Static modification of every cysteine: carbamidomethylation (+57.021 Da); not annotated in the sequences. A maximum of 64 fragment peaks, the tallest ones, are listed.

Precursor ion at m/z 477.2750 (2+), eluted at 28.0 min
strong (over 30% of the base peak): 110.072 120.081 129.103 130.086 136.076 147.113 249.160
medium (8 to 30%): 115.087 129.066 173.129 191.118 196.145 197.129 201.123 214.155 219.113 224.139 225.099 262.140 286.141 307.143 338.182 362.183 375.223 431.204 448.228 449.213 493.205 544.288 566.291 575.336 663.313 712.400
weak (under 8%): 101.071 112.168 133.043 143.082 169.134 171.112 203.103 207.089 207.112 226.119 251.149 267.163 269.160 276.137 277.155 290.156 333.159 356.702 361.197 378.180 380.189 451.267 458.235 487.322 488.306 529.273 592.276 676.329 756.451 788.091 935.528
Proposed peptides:
* QIHSILDK	0.99
Elemental formula: C42H72N12O13 | Explained intensity: 42% | Cleavages seen: 6 of 7 | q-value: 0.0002 | Source protein: NADH dehydrogenase (Quinone) (TPE_0918, S6A890)
Marked peaks: 101.071 (a1); 110.072 (immonium H); 129.103 (y1-18); 130.086 (y1-17); 147.113 (y1); 214.155 (a2); 224.139 (b2-18); 262.140 (y2); 338.182 (internal IHS); 356.702 (y6(2+)); 361.197 (b3-18); 362.183 (b3-17); 375.223 (y3); 448.228 (b4-18); 449.213 (b4-17); 451.267 (internal IHSI); 488.306 (y4); 575.336 (y5); 712.400 (y6)

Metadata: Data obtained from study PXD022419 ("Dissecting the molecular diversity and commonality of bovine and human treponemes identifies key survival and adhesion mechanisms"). The proteins were cleaved with trypsin. Data acquired on Q Exactive.